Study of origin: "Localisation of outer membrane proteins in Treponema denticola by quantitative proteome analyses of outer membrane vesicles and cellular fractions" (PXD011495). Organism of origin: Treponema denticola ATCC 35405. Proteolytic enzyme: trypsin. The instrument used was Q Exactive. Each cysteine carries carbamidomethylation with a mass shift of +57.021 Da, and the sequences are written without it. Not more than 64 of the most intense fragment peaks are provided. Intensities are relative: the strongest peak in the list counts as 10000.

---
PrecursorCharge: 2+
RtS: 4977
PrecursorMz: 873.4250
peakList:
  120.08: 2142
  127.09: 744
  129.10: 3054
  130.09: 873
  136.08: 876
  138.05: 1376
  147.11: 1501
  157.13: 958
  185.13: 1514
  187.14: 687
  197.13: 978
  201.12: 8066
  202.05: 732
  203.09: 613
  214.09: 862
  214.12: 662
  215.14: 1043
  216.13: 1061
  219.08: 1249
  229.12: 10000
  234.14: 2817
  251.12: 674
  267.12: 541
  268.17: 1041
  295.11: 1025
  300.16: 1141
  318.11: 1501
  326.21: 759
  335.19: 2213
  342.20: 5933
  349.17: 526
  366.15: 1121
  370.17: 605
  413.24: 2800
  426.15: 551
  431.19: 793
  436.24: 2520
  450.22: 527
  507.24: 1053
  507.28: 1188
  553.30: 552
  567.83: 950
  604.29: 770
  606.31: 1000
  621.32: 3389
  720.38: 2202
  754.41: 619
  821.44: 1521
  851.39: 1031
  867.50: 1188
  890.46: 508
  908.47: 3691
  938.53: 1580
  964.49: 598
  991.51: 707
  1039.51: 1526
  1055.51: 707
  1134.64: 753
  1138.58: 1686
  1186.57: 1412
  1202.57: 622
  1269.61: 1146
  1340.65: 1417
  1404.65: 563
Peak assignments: {"147.11": "y(1) +K", "234.14": "y(2) +S", "335.19": "y(3) +T", "436.24": "y(4) +T", "507.28": "y(5) +A", "621.32": "y(6) +N", "821.44": "y(8) +TV", "908.47": "y(9) +S", "1039.51": "y(10) +M", "1186.57": "y(11) +F", "1404.65": "y(13) +AM[Oxidation]", "229.12": "b(2) +DL", "342.20": "b(3) +I", "413.24": "b(4) +A", "129.10": "y(1)-H2O", "130.09": "y(1)-NH3", "216.13": "y(2)-H2O", "604.29": "y(6)-NH3", "890.46": "y(9)-H2O", "1269.61": "y(12)-CH4SO", "1340.65": "y(13)-CH4SO", "201.12": "a(2)", "157.13": "int IA-CO", "185.13": "int IA", "214.12": "int VN", "219.08": "int AM[Oxidation]", "267.12": "int M[Oxidation]F-CO", "295.11": "int M[Oxidation]F", "366.15": "int AM[Oxidation]F", "426.15": "int M[Oxidation]FM", "120.08": "Imm-F"}
Putative peptide: DLIAM[Oxidation]FMSTVNATTSK
Posterior probability: 85%
Other candidates: DLIAMFM[Oxidation]STVNATTSK [15%]
Positional isomers that this scan does not fully resolve.
Mods: oxidation on M5
Error: -1.2 ppm
Matched intensity: 69%
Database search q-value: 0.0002
Neutral mass: 1744.835 Da